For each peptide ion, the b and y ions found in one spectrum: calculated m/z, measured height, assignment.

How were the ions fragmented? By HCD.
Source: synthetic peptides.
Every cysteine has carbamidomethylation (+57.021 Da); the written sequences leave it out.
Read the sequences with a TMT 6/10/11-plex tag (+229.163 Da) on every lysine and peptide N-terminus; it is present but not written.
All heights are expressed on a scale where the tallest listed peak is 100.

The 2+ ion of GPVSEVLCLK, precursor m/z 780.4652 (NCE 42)
pic 287.192 / 94 <b1>
pic 376.276 / 93 <y1>
pic 384.244 / 16 <b2>
pic 483.313 / 42 <b3>
pic 489.360 / 42 <y2>
pic 570.345 / 35 <b4>
pic 637.373 / 1 <y9(2+)>
pic 649.390 / 53 <y3>
pic 699.387 / 100 <b5>
pic 762.474 / 35 <y4>
pic 798.456 / 54 <b6>
pic 861.543 / 14 <y5>
pic 911.540 / 26 <b7>
pic 990.586 / 6 <y6>
pic 1071.571 / 13 <b8>
pic 1077.618 / 10 <y7>
pic 1176.686 / 2 <y8>
pic 1184.655 / 3 <b9>
pic 1273.739 / 3 <y9>

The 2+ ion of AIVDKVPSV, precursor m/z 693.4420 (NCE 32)
pic 301.207 / 15 <b1>
pic 302.171 / 13 <y3>
pic 414.291 / 13 <b2>
pic 493.326 / 21 <b5(2+)>
pic 513.360 / 7 <b3>
pic 542.860 / 100 <b6(2+)>
pic 591.387 / 6 <b7(2+)>
pic 628.387 / 25 <b4>
pic 634.903 / 16 <b8(2+)>
pic 758.497 / 17 <y5>
pic 873.524 / 6 <y6>
pic 972.593 / 9 <y7>
pic 985.645 / 3 <b5>
pic 1084.713 / 7 <b6>
pic 1085.677 / 7 <y8>

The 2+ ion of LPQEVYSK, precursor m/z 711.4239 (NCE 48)
pic 343.254 / 100 <b1>
pic 376.276 / 46 <y1>
pic 440.307 / 7 <b2>
pic 463.308 / 58 <y2>
pic 568.366 / 12 <b3>
pic 626.371 / 39 <y3>
pic 697.408 / 16 <b4>
pic 725.440 / 13 <y4>
pic 796.477 / 3 <b5>
pic 854.482 / 6 <y5>
pic 982.541 / 3 <y6>
pic 1079.593 / 5 <y7>

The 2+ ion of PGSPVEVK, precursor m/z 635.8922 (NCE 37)
pic 327.223 / 2 <b1>
pic 376.276 / 60 <y1>
pic 384.244 / 27 <b2>
pic 400.758 / 2 <y5(2+)>
pic 444.274 / 4 <y6(2+)>
pic 471.276 / 78 <b3>
pic 475.344 / 47 <y2>
pic 604.387 / 37 <y3>
pic 667.398 / 20 <b5>
pic 703.455 / 7 <y4>
pic 796.440 / 52 <b6>
pic 800.508 / 100 <y5>
pic 887.540 / 19 <y6>
pic 895.509 / 25 <b7>
pic 944.561 / 17 <y7>

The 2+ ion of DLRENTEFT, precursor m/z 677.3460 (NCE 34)
pic 120.066 / 8 <y1>
pic 267.134 / 17 <y2>
pic 345.197 / 37 <b1>
pic 372.216 / 9 <b4(2+)>
pic 429.238 / 10 <b5(2+)>
pic 458.281 / 7 <b2>
pic 479.761 / 9 <b6(2+)>
pic 544.283 / 100 <b7(2+)>
pic 614.382 / 1 <b3>
pic 617.817 / 35 <b8(2+)>
pic 857.468 / 1 <b5>
pic 896.411 / 2 <y7>
pic 958.516 / 1 <b6>
pic 1009.495 / 29 <y8>
pic 1087.558 / 7 <b7>

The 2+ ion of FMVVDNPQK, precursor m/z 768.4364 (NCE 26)
pic 376.276 / 25 <y1>
pic 377.239 / 32 <b1>
pic 504.334 / 6 <y2>
pic 508.279 / 33 <b2>
pic 601.387 / 55 <y3>
pic 607.348 / 41 <b3>
pic 706.416 / 26 <b4>
pic 715.430 / 98 <y4>
pic 821.443 / 100 <b5>
pic 830.457 / 29 <y5>
pic 929.525 / 33 <y6>
pic 935.486 / 39 <b6>
pic 1028.594 / 18 <y7>
pic 1032.539 / 3 <b7>
pic 1159.634 / 27 <y8>
pic 1160.597 / 16 <b8>

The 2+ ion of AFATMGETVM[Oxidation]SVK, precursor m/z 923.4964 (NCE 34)
pic 301.207 / 87 <b1>
pic 376.276 / 100 <y1>
pic 448.276 / 63 <b2>
pic 475.344 / 30 <y2>
pic 519.313 / 66 <b3>
pic 562.376 / 41 <y3>
pic 620.361 / 53 <b4>
pic 751.401 / 43 <b5>
pic 808.422 / 22 <b6>
pic 937.465 / 43 <b7>
pic 1038.513 / 30 <b8>
pic 1095.592 / 13 <y8>
pic 1137.581 / 23 <b9>
pic 1327.680 / 10 <y10>
pic 1545.785 / 8 <y12>

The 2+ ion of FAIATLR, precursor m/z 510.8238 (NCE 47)
pic 175.119 / 100 <y1>
pic 288.203 / 10 <y2>
pic 377.239 / 45 <b1>
pic 389.251 / 6 <y3>
pic 448.276 / 90 <b2>
pic 460.288 / 9 <y4>
pic 561.360 / 62 <b3>
pic 573.372 / 5 <y5>
pic 632.397 / 41 <b4>
pic 644.409 / 11 <y6>
pic 733.445 / 7 <b5>

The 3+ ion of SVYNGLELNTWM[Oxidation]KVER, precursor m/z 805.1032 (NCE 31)
pic 175.119 / 100 <y1>
pic 317.202 / 33 <b1>
pic 416.271 / 67 <b2>
pic 579.334 / 33 <b3>
pic 711.392 / 33 <y9(2+)>
pic 750.398 / 33 <b5>
pic 860.966 / 67 <y12(2+)>
pic 992.525 / 67 <b7>

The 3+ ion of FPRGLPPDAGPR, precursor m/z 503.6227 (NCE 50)
pic 175.119 / 33 <y1>
pic 272.172 / 7 <y2>
pic 306.659 / 3 <y6(2+)>
pic 315.700 / 22 <b3(2+)>
pic 329.193 / 7 <y3>
pic 344.211 / 12 <b4(2+)>
pic 355.185 / 1 <y7(2+)>
pic 377.239 / 78 <b1>
pic 400.230 / 100 <y4>
pic 400.753 / 17 <b5(2+)>
pic 449.279 / 8 <b6(2+)>
pic 474.291 / 4 <b2>
pic 497.805 / 3 <b7(2+)>
pic 515.257 / 12 <y5>
pic 555.319 / 18 <b8(2+)>
pic 612.310 / 18 <y6>
pic 630.393 / 3 <b3>
pic 687.414 / 2 <b4>
pic 709.363 / 14 <y7>
pic 800.498 / 2 <b5>
pic 822.447 / 2 <y8>
pic 879.468 / 5 <y9>

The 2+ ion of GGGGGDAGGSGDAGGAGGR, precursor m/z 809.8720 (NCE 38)
pic 175.119 / 9 <y1>
pic 287.192 / 9 <b1>
pic 289.162 / 3 <y3>
pic 344.213 / 6 <b2>
pic 401.235 / 6 <b3>
pic 417.220 / 3 <y5>
pic 458.256 / 3 <b4>
pic 474.242 / 6 <y6>
pic 515.278 / 3 <b5>
pic 545.279 / 100 <y7>
pic 630.304 / 66 <b6>
pic 701.342 / 11 <b7>
pic 717.327 / 3 <y9>
pic 758.363 / 9 <b8>
pic 804.359 / 3 <y10>
pic 815.385 / 9 <b9>
pic 861.381 / 3 <y11>
pic 902.417 / 6 <b10>
pic 918.402 / 6 <y12>
pic 989.440 / 46 <y13>
pic 1074.465 / 40 <b12>
pic 1145.502 / 6 <b13>
pic 1332.552 / 3 <y18>
pic 1444.625 / 3 <b18>